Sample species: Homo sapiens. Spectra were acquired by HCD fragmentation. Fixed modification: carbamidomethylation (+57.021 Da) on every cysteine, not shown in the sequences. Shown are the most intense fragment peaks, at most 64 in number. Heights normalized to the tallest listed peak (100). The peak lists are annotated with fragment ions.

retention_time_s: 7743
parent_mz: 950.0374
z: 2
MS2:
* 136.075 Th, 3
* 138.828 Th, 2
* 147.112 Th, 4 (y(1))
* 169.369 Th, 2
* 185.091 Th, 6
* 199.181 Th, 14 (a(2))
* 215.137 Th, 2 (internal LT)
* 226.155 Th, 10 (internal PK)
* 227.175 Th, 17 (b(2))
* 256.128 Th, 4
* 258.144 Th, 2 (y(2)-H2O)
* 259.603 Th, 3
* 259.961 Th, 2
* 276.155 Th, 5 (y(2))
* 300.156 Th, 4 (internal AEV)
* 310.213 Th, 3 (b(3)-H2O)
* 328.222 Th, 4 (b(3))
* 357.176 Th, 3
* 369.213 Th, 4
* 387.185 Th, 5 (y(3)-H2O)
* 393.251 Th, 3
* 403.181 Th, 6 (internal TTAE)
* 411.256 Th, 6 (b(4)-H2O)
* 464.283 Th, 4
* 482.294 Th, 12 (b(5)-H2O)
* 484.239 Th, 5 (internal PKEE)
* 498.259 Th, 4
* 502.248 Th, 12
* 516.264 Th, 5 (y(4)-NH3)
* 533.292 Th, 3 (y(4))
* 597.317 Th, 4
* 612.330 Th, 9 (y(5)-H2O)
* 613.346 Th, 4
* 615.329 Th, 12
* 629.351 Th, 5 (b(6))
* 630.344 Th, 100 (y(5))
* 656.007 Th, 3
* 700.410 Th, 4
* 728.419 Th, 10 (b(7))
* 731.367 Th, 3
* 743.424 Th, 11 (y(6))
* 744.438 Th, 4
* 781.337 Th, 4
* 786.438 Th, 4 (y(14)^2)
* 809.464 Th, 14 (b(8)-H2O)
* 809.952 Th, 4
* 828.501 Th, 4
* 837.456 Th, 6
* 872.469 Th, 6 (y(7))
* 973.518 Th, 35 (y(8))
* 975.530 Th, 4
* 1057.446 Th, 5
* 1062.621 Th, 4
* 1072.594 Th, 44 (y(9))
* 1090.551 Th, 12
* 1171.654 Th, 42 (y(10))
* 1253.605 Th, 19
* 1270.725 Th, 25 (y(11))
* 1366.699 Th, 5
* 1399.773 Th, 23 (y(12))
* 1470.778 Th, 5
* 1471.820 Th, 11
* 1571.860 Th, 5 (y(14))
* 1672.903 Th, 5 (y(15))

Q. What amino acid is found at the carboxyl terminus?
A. Lysine, i.e. K.

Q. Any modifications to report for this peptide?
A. The answer is no.

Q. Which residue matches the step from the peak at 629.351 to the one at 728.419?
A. The step is 99.068; valine (V) has residue mass 99.068 and matches it.

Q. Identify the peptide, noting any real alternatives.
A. LLTTAEVVVTEIPKEEK - 99%

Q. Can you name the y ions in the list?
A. y1, y2, y4, y5, y6, y7, y8, y9, y10, y11, y12, y14 and y15.

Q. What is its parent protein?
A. 60 kDa heat shock protein, mitochondrial (HSPD1, P10809), residues 538 to 554.

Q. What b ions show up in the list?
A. b2, b3, b6 and b7.